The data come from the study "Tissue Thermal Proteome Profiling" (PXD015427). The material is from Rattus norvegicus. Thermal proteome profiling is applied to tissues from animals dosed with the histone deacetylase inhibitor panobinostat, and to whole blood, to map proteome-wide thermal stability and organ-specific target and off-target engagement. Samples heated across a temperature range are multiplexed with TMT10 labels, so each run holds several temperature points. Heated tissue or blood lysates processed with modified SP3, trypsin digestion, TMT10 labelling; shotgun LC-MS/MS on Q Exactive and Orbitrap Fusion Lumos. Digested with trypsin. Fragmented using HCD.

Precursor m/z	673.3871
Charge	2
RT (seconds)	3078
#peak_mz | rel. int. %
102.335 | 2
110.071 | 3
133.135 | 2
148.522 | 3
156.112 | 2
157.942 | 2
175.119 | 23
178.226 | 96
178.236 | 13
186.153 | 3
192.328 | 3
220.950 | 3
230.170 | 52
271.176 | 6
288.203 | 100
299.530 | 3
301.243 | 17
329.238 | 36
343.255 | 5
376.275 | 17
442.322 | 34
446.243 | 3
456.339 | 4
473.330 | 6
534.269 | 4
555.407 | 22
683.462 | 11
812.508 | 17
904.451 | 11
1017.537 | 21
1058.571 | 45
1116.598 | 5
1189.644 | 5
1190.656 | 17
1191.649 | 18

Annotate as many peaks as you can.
[(175.119, "y1"), (288.203, "y2"), (534.269, "y4"), (904.451, "y7"), (1017.537, "y8"), (329.238, "b1"), (442.322, "b2"), (555.407, "b3"), (683.462, "b4"), (812.508, "b5"), (1058.571, "b7"), (271.176, "y2-NH3"), (301.243, "a1"), (230.170, "cleaved tag")]

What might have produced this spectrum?
(tmt)-VLIQEMDLR (confident, 99%)

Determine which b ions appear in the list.
b1, b2, b3, b4, b5 and b7.